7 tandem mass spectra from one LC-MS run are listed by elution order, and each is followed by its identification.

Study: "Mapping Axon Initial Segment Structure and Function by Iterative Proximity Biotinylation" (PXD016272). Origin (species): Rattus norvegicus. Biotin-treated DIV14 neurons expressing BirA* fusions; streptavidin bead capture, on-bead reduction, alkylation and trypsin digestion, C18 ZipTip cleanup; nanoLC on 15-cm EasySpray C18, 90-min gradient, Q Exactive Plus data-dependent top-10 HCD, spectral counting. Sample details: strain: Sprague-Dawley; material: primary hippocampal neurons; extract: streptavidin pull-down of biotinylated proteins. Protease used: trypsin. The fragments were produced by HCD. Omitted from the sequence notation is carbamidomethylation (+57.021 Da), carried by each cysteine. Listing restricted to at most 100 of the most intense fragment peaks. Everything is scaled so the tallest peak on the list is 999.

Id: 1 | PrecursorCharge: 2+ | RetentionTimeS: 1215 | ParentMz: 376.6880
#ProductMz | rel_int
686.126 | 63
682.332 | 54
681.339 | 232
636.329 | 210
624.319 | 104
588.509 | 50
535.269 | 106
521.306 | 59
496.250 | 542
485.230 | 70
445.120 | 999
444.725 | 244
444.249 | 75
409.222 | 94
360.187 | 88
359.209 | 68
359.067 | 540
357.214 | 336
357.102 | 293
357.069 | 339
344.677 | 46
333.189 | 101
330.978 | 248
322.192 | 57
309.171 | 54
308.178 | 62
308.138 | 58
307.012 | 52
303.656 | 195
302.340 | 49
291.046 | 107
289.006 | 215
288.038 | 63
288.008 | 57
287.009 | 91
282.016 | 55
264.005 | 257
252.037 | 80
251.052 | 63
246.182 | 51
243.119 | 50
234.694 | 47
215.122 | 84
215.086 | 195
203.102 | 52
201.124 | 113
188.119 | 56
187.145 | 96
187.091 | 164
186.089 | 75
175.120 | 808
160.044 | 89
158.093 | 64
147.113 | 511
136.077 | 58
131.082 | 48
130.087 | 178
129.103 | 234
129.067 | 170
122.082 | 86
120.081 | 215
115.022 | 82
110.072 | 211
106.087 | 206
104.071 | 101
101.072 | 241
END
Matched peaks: 175.120 y1 +R; 322.192 y2 +F; 409.222 y3 +S; 496.250 y4 +S; 624.319 y5 +Q; 681.339 y6 +G; 129.067 b2 +AG; 158.093 y1-NH3; 303.656 y5-H2O++; 101.072 a2; 120.081 Imm-F
Best match: AGQSSFR, probability 0.99
Measured neutral mass: 751.361 Da

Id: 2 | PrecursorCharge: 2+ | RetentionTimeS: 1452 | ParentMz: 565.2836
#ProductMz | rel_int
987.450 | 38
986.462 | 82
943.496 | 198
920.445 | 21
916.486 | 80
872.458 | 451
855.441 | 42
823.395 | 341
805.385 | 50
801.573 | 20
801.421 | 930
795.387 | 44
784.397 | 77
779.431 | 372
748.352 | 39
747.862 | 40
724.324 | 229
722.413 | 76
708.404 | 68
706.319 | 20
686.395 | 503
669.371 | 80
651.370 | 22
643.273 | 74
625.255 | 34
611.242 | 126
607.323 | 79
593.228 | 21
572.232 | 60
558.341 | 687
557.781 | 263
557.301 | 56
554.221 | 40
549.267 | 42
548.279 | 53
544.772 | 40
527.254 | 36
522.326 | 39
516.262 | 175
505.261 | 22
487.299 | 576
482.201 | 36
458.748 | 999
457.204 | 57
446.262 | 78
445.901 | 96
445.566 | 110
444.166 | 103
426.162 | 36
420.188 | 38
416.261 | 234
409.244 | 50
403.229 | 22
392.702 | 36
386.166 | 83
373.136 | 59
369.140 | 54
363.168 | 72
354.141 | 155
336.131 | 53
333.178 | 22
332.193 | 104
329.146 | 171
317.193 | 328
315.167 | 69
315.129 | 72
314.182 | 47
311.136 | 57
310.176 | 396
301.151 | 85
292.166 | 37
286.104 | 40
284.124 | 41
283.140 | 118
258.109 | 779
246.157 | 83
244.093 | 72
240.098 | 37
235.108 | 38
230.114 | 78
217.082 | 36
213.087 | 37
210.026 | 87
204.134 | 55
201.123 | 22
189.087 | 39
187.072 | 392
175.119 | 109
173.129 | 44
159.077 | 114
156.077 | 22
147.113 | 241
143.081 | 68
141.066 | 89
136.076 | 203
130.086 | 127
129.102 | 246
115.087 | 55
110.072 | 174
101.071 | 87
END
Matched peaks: 175.119 y1 +R; 246.157 y2 +A; 317.193 y3 +A; 416.261 y4 +V; 487.299 y5 +A; 558.341 y6 +A; 686.395 y7 +Q; 801.421 y8 +D; 872.458 y9 +A; 943.496 y10 +A; 187.072 b2 +AD; 258.109 b3 +A; 329.146 b4 +A; 572.232 b6 +DQ; 643.273 b7 +A; 669.371 y7-NH3; 784.397 y8-NH3; 392.702 y8-NH3++; 855.441 y9-NH3; 240.098 b3-H2O; 311.136 b4-H2O; 426.162 b5-H2O; 554.221 b6-H2O; 625.255 b7-H2O; 159.077 a2; 230.114 a3; 301.151 a4; 115.087 int AA-CO; 143.081 int AA; 244.093 int DQ; 315.129 int ADQ; 373.136 int DAAD; 386.166 int AADQ; 101.071 Imm-Q
Best match: ADAADQAAVAAR, probability 0.99
From protein: Junctophilin (Jph1, A6JF93)
Location: 388-399
Measured neutral mass: 1128.553 Da

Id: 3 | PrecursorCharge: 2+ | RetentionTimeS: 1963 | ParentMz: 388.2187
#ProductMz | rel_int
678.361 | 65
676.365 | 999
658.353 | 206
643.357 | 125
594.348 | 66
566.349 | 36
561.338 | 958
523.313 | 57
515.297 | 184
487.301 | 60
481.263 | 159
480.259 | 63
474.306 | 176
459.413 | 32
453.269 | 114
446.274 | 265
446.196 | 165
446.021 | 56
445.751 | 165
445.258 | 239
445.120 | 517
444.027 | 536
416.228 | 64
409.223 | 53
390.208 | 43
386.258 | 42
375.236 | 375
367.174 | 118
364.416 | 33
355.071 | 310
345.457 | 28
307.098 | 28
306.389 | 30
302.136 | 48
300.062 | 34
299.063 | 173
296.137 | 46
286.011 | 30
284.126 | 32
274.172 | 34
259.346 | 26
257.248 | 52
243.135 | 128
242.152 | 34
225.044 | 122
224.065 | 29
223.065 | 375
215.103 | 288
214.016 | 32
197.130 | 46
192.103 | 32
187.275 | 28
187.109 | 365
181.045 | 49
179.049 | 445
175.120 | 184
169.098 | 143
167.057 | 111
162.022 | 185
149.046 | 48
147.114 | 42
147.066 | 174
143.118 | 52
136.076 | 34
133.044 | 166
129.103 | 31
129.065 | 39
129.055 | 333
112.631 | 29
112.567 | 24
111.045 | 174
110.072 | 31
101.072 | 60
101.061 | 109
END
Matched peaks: 175.120 y1 +R; 375.236 y3 +SL; 474.306 y4 +V; 561.338 y5 +S; 676.365 y6 +D; 215.103 b2 +VD; 302.136 b3 +S; 658.353 y6-H2O; 284.126 b3-H2O; 187.109 a2
Best match: VDSVSLR, probability 0.99
From protein: G protein-regulated inducer of neurite outgrowth 1 (Gprin1, A0A8I6AJM0)
Location: 343-349
Measured neutral mass: 774.423 Da

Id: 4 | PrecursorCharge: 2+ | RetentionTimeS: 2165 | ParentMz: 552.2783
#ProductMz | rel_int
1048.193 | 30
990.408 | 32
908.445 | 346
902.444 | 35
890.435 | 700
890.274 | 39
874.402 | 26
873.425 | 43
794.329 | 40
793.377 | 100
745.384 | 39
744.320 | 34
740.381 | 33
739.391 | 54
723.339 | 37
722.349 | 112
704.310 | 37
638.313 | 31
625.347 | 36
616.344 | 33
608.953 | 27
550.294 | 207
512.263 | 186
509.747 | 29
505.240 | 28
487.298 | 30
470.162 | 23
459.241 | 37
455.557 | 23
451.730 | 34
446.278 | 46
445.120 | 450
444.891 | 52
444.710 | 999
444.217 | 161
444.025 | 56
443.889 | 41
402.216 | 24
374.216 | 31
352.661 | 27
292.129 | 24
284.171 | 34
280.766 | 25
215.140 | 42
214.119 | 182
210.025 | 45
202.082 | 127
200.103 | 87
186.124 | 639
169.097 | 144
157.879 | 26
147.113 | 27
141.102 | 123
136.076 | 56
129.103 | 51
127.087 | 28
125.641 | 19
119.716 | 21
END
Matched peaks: 147.113 y1 +K; 722.349 y6; 793.377 y7 +A; 890.435 y8 +P; 214.119 b2 +NV; 129.103 y1-H2O; 186.124 a2
Best match: NVPANFNEAK, probability 0.90
Measured neutral mass: 1102.542 Da

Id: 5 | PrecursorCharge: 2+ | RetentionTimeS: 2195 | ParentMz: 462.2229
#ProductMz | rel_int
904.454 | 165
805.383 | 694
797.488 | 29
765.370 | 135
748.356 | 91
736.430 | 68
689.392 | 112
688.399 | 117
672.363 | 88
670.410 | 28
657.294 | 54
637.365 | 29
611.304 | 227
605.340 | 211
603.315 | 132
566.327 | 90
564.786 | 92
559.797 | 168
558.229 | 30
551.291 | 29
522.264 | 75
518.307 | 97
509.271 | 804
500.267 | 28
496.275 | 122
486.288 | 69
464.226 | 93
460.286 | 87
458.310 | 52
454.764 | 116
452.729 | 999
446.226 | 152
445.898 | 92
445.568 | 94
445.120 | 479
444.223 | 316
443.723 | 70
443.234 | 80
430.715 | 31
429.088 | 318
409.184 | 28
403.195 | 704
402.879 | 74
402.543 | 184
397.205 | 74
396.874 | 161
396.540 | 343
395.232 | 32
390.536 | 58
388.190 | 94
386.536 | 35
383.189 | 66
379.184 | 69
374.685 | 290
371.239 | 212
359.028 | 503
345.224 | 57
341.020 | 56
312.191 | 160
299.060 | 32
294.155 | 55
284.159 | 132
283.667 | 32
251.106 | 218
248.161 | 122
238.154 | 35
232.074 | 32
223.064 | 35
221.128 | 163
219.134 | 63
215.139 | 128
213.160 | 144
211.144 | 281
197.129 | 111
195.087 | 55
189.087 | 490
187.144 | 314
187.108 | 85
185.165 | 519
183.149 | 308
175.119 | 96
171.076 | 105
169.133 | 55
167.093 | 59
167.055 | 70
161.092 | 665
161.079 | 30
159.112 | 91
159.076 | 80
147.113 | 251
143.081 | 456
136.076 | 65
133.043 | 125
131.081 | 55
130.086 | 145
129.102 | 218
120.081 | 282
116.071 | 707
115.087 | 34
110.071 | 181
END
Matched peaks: 175.119 y1 +R; 371.239 y3 +PV; 518.307 y4 +F; 605.340 y5 +S; 765.370 y6 +C; 383.189 y6++; 159.076 b2 +GT; 131.081 a2; 120.081 Imm-F; 133.043 Imm-C(cam)
Best match: GTCSFPVR, probability 0.90
From protein: Numb-like protein (Numbl, A1L1I3)
Location: 76-83
Measured neutral mass: 922.431 Da

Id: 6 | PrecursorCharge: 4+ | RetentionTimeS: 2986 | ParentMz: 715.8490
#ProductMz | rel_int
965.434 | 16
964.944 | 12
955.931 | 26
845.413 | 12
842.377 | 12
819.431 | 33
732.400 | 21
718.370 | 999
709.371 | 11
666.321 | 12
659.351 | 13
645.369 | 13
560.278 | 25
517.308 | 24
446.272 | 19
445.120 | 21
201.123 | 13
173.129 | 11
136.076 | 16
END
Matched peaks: 446.272 y4; 517.308 y5 +A; 645.369 y6 +Q; 732.400 y7 +S; 819.431 y8 +S; 201.123 b2 +SL; 842.377 b15++; 964.944 b18++ +SGT; 955.931 b18-H2O++; 173.129 a2
Best match: SLLTQKPHCEETGSDSGTLSSQASLAR, probability 0.90
Measured neutral mass: 2859.367 Da

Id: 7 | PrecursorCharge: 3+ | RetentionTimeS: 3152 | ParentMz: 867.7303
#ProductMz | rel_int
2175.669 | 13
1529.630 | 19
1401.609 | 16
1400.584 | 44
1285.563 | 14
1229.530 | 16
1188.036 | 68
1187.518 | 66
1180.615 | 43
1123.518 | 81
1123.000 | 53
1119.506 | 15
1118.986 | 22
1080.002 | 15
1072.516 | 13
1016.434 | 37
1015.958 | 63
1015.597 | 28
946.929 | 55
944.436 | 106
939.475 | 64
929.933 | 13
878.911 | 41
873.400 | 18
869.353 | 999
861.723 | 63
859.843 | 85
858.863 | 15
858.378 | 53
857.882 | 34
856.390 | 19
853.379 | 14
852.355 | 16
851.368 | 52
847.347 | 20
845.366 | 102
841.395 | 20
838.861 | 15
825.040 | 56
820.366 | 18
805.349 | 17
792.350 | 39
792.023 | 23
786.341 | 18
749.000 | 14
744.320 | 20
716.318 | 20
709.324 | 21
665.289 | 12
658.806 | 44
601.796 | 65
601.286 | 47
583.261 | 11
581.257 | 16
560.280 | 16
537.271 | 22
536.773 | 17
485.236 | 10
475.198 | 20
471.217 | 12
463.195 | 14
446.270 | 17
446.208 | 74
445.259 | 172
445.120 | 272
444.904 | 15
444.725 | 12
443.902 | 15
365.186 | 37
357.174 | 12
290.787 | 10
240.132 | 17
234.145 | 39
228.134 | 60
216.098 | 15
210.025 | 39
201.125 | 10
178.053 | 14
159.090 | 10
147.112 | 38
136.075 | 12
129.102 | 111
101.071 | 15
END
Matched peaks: 147.112 y1 +K; 234.145 y2 +S; 365.186 y3 +M; 581.257 y5 +SE; 744.320 y6 +Y; 845.366 y7 +T; 944.436 y8 +V; 1072.516 y9 +K; 536.773 y9++; 601.286 y10++ +E; 658.806 y11++ +D; 716.318 y12++ +D; 873.400 y15++ +NSI; 946.929 y16++ +F; 1123.000 y19++ +SQH; 1187.518 y20++ +E; 792.023 y20+++; 825.040 y21+++ +V; 228.134 b3 +GAV; 357.174 b4 +E; 709.324 b7 +SQH; 856.390 b8 +F; 1285.563 b12; 1400.584 b13 +D; 1529.630 b14 +E; 878.911 b16++ +KV; 1118.986 b20++; 129.102 y1-H2O; 820.366 b15-H2O++; 101.071 a2; 861.723 precursor-H2O+++; 136.075 Imm-Y; 537.271 y9++ isotope
Best match: GAVESQHFNSIDDEKVTYSEMSK, probability 0.99
From protein: Ankyrin 3 (Ank3, A0ABK0M8U1)
Location: 2953-2975
Measured neutral mass: 2600.169 Da